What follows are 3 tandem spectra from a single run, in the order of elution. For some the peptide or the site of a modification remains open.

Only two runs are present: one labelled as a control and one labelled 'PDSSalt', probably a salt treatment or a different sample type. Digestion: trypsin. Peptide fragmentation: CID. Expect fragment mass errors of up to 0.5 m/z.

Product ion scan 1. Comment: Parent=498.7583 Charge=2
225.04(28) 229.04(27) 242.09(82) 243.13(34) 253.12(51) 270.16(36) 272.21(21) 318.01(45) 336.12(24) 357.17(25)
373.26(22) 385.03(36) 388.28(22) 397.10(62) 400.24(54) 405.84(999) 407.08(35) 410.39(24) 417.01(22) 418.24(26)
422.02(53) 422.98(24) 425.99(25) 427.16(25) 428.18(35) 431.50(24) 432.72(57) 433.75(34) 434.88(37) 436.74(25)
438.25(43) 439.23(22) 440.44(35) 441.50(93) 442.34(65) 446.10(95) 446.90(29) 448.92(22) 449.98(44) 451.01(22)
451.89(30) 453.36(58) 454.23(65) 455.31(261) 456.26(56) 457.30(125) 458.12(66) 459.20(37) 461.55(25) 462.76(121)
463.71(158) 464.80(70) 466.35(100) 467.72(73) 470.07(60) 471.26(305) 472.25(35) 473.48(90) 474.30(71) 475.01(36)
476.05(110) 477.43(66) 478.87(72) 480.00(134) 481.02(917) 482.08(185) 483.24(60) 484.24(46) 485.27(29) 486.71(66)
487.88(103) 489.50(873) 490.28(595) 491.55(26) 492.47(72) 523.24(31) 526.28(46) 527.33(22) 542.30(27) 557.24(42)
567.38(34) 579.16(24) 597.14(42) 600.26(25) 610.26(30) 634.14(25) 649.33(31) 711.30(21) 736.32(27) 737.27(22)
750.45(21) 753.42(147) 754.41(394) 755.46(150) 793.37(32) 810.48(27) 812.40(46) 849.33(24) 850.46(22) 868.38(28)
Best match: DAPNGAAPVGK, probability 0.80
Peak identities: 400.24 [y4]; 471.26 [y5]; 542.30 [y6]; 810.48 [y9]; 405.84 [y9²⁺]; 441.50 [y10²⁺]; 455.31 [b5]; 526.28 [b6]; 489.50 [p-H2O²⁺]; 456.26 [b5 13C]; 472.25 [y5 13C]

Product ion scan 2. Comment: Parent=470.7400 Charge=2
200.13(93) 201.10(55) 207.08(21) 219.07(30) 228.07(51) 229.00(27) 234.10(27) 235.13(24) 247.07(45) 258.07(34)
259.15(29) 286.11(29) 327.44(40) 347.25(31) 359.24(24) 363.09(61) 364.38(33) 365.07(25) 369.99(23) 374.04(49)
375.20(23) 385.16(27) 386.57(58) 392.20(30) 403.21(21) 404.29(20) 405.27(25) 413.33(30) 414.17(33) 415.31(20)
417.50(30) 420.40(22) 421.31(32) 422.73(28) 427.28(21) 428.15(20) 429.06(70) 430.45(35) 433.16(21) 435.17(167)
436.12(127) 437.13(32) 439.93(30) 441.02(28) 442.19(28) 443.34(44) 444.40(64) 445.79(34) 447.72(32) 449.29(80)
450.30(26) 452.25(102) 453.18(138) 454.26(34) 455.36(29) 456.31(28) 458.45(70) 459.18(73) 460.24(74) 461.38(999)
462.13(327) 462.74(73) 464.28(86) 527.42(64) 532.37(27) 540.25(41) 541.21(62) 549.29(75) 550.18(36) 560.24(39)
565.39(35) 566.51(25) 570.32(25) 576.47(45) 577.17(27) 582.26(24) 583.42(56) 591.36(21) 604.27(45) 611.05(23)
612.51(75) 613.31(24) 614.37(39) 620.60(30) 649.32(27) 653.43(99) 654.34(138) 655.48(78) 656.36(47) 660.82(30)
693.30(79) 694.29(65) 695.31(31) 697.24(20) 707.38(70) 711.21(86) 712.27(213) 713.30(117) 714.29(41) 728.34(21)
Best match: no peptide assigned

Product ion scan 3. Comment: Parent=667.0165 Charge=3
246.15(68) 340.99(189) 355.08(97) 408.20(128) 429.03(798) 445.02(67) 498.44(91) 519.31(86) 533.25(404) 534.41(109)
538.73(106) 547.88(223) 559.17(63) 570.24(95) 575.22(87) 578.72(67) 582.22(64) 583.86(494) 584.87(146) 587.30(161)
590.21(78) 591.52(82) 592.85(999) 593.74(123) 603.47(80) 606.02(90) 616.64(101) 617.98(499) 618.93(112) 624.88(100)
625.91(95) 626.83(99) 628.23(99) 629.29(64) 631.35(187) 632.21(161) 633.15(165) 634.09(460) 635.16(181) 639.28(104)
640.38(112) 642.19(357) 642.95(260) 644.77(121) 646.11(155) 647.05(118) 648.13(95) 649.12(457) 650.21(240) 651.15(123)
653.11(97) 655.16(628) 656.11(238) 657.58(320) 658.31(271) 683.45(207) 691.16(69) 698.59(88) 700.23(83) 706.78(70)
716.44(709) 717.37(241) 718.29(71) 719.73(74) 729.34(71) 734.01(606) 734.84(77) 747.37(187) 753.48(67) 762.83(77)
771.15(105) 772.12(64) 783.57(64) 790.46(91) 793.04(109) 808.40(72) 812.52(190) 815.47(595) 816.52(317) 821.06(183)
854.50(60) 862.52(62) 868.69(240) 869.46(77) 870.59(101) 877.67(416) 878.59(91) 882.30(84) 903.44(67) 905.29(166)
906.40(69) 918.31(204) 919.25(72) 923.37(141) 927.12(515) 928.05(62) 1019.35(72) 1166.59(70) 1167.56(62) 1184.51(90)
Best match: ELTHLDVDNFVEEVLVK, probability 0.99
Chemical formula: C90H143N21O30 | Intensity explained: 33% | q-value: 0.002
Peak identities: 246.15 [y2]; 587.30 [y5]; 716.44 [y6]; 815.47 [y7]; 538.73 [y9²⁺]; 646.11 [y11²⁺]; 808.40 [b7]; 923.37 [b8]; 519.31 [b9²⁺]; 1184.51 [b10]; 592.85 [b10²⁺]; 642.19 [b11²⁺]; 706.78 [b12²⁺]; 821.06 [b14²⁺]; 877.67 [b15²⁺]; 927.12 [b16²⁺]; 790.46 [b7-H2O]; 1166.59 [b10-H2O]; 583.86 [b10-H2O²⁺]; 717.37 [y6 13C]; 816.52 [y7 13C]